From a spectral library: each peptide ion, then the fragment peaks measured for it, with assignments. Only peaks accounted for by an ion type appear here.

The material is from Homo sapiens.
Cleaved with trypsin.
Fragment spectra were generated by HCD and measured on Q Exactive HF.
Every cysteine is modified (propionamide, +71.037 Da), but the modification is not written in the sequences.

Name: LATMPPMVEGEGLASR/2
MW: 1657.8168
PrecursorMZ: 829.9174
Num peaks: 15
157.13 5 a2
175.12 19 y1
185.13 18 b2
244.09 14 int(GEG)
268.16 26 b3-H2O
286.17 33 b3
503.29 5 y5
573.28 13 y11++
621.81 100 y12++
689.36 16 y7
818.40 15 y8
917.47 7 y9
1048.52 7 y10
1145.56 30 y11
1242.61 83 y12
Est. probability: 0.99